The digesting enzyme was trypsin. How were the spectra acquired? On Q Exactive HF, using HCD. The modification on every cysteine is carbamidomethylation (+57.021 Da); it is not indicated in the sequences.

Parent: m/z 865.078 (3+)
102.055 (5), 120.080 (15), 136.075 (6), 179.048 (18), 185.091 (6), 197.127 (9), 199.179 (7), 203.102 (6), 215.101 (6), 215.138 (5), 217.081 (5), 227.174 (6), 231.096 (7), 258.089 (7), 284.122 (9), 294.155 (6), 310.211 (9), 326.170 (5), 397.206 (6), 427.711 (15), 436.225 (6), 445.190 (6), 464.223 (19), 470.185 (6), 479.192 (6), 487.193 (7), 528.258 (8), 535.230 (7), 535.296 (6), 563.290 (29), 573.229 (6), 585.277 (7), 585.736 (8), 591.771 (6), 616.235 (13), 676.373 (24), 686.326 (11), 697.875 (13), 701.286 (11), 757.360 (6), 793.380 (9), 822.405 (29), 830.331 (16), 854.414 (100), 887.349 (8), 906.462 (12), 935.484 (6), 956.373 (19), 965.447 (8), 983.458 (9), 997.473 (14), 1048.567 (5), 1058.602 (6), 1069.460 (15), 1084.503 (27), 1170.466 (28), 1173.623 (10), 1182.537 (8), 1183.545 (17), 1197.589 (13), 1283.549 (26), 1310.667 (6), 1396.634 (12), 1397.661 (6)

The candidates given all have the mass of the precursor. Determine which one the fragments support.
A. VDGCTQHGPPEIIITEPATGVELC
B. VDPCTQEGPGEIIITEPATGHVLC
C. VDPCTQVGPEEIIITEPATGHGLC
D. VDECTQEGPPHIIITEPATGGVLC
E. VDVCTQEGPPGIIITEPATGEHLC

VDPCTQEGPGEIIITEPATGHVLC (B).

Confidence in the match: 0.99
Marked peaks:
  179.048 y1+
  528.258 y4+
  585.277 y5+
  686.326 y6+
  757.360 y7+
  854.414 y8+
  427.711 y8++
  983.458 y9+
  1084.503 y10+
  1197.589 y11+
  1310.667 y12+
  215.101 b2+
  573.229 b5+
  701.286 b6+
  830.331 b7+
  887.349 b8+
  1170.466 b11+
  1283.549 b12+
  1396.634 b13+
  965.447 y9-H2O+
  197.127 internal IT-H2O
  199.179 internal II-CO
  203.102 internal TE-CO
  215.138 internal IT
  227.174 internal II
  231.096 internal TE
  258.089 internal PC
  284.122 internal EGP
  294.155 internal GHV
  397.206 internal PGEI
  464.223 internal PATGH
  487.193 internal PCTQ
  563.290 internal PATGHV
  616.235 internal PCTQE
  102.055 immonium E